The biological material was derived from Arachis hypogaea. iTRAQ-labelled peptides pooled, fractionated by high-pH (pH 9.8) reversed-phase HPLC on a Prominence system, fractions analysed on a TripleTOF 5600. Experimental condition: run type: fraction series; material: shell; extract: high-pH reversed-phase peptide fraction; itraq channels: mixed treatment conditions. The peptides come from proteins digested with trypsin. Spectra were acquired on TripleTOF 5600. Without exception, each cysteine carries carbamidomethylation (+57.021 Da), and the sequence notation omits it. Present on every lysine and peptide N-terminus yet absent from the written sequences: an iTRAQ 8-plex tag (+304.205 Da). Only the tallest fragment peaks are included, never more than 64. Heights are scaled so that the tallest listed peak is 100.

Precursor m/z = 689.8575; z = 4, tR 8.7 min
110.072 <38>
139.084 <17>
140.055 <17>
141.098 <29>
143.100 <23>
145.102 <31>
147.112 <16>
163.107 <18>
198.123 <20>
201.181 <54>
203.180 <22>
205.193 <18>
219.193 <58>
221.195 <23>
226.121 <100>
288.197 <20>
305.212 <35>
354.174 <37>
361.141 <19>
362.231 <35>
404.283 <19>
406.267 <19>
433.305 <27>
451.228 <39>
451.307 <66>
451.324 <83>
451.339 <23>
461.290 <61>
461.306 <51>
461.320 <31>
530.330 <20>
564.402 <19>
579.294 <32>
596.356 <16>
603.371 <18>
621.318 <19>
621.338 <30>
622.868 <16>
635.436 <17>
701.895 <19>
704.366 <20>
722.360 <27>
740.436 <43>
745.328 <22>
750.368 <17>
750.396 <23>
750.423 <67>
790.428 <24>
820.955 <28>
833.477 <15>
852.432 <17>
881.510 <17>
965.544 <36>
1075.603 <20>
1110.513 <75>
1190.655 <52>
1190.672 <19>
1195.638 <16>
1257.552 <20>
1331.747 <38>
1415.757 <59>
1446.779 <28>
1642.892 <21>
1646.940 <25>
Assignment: GVCETGSDFPASSCNKK [0.99]
Modifications: only the fixed ones | Elemental formula: C95[13C]21H190N31[15N]3O38S2 | Calculated mass: 2755.4037 Da | Mass error: -1.0 ppm | Share of listed intensity explained: 27% | Bond coverage: 10 of 16 | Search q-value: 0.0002 | Precursor neutral mass: 2755.401 Da
Explained peaks: whole tag = 305.212, b1 = 362.231, a2 = 433.305, y1 = 451.324, b2 = 461.306, b3 = 621.338, y5^2+ = 622.868, y7^2+ = 701.895, b4 = 750.368, y8^2+ = 750.423, b8 = 1110.513, b9 = 1257.552, y6 = 1331.747, y9 = 1646.940